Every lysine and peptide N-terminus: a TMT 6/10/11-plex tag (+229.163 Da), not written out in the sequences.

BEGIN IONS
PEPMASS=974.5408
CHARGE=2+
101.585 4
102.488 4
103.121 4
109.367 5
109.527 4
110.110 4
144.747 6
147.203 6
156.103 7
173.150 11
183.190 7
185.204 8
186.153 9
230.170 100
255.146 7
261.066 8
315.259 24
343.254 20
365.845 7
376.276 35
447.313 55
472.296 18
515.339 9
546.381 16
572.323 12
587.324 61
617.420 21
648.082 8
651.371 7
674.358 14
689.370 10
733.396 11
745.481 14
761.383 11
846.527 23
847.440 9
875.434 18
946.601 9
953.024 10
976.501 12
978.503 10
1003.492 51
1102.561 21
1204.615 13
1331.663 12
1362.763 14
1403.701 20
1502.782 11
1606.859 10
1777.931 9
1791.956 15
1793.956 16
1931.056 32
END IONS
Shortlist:
- LEDSSNQVTQAVAK (0.99)
Modifications: only the fixed ones | Precursor error: -0.4 ppm | Bonds covered: 13 of 13 | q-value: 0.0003
Peaks accounted for: {"intact tag": 230.170, "a1": 315.259, "b1": 343.254, "y1": 376.276, "y2": 447.313, "b2": 472.296, "y3": 546.381, "b3": 587.324, "y4": 617.420, "b4": 674.358, "a5": 733.396, "y5": 745.481, "b5": 761.383, "y6": 846.527, "a6": 847.440, "b6": 875.434, "b7": 1003.492, "b8": 1102.561, "b10": 1331.663}

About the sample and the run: The analysed material came from Canis lupus familiaris. The sample: strain: MDCK-II. The protease here was trypsin. The mass spectrometer used for acquisition was Orbitrap Fusion Lumos.